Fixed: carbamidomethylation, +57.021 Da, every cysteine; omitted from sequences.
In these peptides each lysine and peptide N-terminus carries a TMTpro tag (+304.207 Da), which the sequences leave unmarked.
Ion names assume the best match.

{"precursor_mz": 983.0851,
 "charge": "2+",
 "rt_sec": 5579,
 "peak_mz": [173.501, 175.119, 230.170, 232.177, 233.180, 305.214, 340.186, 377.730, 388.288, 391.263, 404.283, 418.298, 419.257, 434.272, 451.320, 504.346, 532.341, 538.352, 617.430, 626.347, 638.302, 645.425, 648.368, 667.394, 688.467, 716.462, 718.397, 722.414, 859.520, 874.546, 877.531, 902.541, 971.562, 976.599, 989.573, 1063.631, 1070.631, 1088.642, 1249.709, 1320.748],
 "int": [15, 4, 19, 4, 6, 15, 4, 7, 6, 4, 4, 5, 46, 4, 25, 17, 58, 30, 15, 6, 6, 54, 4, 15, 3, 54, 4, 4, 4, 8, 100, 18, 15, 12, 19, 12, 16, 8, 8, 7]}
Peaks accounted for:
- 451.320: y1
- 538.352: y2
- 667.394: y3
- 877.531: y5
- 976.599: y6
- 1063.631: y7
- 1249.709: y8
- 1320.748: y9
- 419.257: b1
- 532.341: b2
- 645.425: b3
- 716.462: b4
- 902.541: b5
- 989.573: b6
- 1088.642: b7
- 859.520: y5-H2O
- 971.562: b6-H2O
- 1070.631: b7-H2O
- 391.263: a1
- 504.346: a2
- 617.430: a3
- 688.467: a4
- 874.546: a5
- 340.186: internal PLE
- 305.214: whole tag
Proposed peptide: NLIAWSVPLESK [almost certain]
Precursor mass error: -1.8 ppm | Explained intensity: 85% | Cleavages seen: 10 of 11 | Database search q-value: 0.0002 | Measured neutral mass: 1964.156 Da | Order not fixed by the main ion series: P8-L9

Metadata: Organism of origin: Rattus norvegicus. Sample details: material: whole brain. Digestion protease: trypsin. MS2 spectra: HCD, acquired on Orbitrap Fusion.